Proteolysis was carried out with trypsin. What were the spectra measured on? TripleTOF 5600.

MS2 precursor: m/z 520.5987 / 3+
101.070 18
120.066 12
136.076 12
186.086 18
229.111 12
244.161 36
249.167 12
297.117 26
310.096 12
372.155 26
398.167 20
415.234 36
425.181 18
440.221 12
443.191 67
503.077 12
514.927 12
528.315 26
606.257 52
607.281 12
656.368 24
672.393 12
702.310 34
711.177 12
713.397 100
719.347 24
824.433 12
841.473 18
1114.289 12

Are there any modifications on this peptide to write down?
Yes, this peptide has carbamidomethylation on the N-terminus.

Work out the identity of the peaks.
[(101.070, "a1+"), (136.076, "imm Y"), (244.161, "y2+"), (372.155, "b3+"), (415.234, "y4+"), (425.181, "b4-H2O+"), (443.191, "b4+"), (514.927, "prec-NH3+++"), (528.315, "y5+"), (606.257, "b5+"), (656.368, "y6+"), (702.310, "b6-NH3+"), (713.397, "y7+"), (719.347, "b6+"), (824.433, "y8-NH3+"), (841.473, "y8+")]

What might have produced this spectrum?
[Carbamidomethyl]-ANEAYLQGQLGNPK (good, 85%)

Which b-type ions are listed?
b3, b4, b5 and b6.